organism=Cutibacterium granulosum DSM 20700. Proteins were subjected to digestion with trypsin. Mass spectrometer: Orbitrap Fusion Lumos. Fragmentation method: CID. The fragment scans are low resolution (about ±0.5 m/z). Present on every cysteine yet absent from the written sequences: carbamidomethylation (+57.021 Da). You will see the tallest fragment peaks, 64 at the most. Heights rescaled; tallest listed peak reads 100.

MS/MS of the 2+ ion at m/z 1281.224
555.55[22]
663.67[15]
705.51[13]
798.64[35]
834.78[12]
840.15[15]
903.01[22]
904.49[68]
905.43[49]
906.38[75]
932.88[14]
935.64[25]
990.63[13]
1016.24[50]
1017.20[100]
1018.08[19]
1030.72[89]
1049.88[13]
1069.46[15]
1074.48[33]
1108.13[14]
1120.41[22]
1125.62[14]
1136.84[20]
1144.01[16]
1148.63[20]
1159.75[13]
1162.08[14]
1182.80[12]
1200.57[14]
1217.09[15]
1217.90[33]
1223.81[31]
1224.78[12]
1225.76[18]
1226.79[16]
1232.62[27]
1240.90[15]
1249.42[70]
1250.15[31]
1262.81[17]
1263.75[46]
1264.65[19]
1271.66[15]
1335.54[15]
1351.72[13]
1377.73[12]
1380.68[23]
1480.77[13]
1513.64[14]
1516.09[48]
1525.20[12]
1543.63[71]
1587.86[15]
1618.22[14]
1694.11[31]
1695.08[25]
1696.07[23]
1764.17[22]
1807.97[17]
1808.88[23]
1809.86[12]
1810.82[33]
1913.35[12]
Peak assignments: 798.64 = y_7 | 1069.46 = y_10 | 1182.80 = y_11 | 1516.09 = y_14 | 1764.17 = b_18 | 1159.75 = b_23 2+ | 1125.62 = b_12-H2O | 1351.72 = a_14
Interpretation: LGASVVATTM[+15.9949]VPHVIASIPDKTLPK - probable
Source protein: DoxX family protein (H641_02078, U1FE81)
Position in protein: 86-110
Order not fixed by the main ion series: L1-V11, P12-V14, A16-I18, P19-L23, P24-K25